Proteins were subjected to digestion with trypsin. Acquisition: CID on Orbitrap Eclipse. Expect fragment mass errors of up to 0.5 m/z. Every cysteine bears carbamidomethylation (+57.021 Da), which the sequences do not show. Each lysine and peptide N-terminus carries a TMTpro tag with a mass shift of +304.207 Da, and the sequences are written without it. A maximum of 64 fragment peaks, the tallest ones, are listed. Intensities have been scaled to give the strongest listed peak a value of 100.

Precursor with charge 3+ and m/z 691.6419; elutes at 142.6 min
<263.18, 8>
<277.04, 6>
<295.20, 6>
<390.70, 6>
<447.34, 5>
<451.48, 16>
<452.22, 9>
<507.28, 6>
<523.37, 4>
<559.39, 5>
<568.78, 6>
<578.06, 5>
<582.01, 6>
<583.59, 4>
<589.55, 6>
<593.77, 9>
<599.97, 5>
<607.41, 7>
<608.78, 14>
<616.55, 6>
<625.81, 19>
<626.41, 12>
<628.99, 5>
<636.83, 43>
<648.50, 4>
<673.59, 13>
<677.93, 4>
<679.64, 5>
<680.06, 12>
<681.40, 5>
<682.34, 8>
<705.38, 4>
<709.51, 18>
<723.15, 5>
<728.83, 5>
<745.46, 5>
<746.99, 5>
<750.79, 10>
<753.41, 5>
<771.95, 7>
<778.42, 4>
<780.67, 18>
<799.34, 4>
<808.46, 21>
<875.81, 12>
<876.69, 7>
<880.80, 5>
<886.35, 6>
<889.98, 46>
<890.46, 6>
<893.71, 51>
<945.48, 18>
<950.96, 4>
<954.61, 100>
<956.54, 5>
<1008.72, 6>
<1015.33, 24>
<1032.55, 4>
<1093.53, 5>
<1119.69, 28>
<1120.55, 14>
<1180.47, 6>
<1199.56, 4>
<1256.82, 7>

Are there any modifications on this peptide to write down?
Yes. Reportable: oxidation on M7.

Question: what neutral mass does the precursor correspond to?
2071.904 Da, where the mass equals 3 times (m/z − 1.00728).

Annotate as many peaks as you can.
y(2) at 295.20 | b(1) at 452.22 | b(2) at 523.37 | b(8)(2+) at 628.99 | b(3) at 709.51 | b(10)(2+) at 750.79 | b(4) at 780.67 | b(11)(2+) at 808.46 | b(12)(2+) at 889.98 | b(5) at 893.71 | b(13)-H2O(2+) at 945.48 | b(13)(2+) at 954.61 | b(6) at 1008.72 | y(9) at 1180.47 | b(8) at 1256.82

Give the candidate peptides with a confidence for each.
1. FAWAIDM[+15.9949]TDEDYEF - 99%

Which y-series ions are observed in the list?
y2 and y9.